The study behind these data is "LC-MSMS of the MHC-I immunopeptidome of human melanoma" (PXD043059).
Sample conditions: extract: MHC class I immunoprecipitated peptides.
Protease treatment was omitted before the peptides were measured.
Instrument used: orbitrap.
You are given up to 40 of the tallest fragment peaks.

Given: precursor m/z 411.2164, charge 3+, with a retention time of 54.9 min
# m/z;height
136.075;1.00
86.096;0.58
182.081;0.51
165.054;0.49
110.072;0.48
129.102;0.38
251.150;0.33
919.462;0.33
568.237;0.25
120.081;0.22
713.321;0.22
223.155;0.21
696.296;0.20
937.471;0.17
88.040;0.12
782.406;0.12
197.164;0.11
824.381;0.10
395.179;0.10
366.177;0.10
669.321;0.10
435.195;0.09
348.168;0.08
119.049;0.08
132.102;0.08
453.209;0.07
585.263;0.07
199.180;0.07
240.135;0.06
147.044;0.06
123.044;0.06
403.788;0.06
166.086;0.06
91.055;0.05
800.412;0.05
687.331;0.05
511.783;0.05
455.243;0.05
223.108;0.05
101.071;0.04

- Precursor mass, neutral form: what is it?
  The expression (m/z − 1.00728) × 3 evaluates to 1230.627 Da.

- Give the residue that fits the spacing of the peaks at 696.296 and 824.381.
  Subtraction gives 128.085, which matches the residue mass of lysine (K) (128.095).

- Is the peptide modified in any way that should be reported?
  Modifications to report: none.

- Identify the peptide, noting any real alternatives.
  HLDSDQKLLY (99%)

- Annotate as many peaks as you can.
  y1 182.081; b2 251.150; b3 366.177; b4 453.209; b5 568.237; b6 696.296; b7 824.381; b8 937.471; b3-H2O 348.168; b4-H2O 435.195; b8-H2O 919.462; a2 223.155; Imm-L/I 86.096; Imm-D 88.040; Imm-Q 101.071; Imm-H 110.072; Imm-Y 136.075

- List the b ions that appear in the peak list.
  b2, b3, b4, b5, b6, b7 and b8.